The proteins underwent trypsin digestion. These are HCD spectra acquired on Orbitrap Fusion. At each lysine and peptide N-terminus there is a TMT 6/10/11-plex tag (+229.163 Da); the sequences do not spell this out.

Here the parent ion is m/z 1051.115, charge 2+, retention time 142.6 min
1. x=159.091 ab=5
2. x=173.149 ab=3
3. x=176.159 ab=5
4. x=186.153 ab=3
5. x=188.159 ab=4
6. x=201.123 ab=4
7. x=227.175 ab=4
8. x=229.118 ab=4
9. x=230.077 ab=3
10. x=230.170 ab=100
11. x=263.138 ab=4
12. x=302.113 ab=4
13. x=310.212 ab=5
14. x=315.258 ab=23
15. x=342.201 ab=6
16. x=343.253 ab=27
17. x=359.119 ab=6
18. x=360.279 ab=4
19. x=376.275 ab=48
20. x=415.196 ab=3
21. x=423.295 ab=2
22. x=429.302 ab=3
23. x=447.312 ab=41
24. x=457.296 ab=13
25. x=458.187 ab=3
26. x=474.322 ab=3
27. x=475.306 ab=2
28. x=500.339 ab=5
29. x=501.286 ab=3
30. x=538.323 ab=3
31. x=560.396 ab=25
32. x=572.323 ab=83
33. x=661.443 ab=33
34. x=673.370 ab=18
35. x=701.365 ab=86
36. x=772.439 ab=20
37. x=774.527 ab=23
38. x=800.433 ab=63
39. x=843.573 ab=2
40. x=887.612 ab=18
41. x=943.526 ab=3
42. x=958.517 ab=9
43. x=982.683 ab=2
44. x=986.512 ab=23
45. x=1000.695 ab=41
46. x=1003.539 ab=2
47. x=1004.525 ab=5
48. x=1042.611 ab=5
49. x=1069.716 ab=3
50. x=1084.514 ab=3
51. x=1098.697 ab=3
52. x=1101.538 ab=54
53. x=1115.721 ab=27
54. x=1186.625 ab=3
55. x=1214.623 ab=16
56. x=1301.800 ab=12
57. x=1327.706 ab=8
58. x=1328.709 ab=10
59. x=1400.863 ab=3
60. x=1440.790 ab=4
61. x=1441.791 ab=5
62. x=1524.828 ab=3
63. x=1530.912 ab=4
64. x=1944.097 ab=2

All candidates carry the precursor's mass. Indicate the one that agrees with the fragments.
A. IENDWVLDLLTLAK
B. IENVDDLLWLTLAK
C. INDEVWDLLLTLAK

INDEVWDLLLTLAK, candidate C. Count the b and y ions that match: 14 for A, 10 for B and 20 for C.

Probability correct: 99%
Matched peaks:
* 376.275 = y1
* 447.312 = y2
* 560.396 = y3
* 661.443 = y4
* 774.527 = y5
* 887.612 = y6
* 1000.695 = y7
* 1115.721 = y8
* 1301.800 = y9
* 1400.863 = y10
* 343.253 = b1
* 457.296 = b2
* 572.323 = b3
* 701.365 = b4
* 800.433 = b5
* 986.512 = b6
* 1101.538 = b7
* 1214.623 = b8
* 1327.706 = b9
* 1440.790 = b10
* 982.683 = y7-H2O
* 1098.697 = y8-NH3
* 1084.514 = b7-NH3
* 315.258 = a1
* 429.302 = a2
* 673.370 = a4
* 772.439 = a5
* 958.517 = a6
* 1186.625 = a8
* 1042.611 = parent-NH3^2
* 201.123 = EV-CO internal
* 227.175 = LL internal
* 229.118 = EV internal
* 230.077 = ND internal
* 302.113 = WD internal
* 342.201 = DLL internal
* 359.119 = NDE internal
* 415.196 = EVW internal
* 458.187 = NDEV internal
* 159.091 = immonium W
* 230.170 = tag ion
* 1328.709 = b9+i
* 1441.791 = b10+i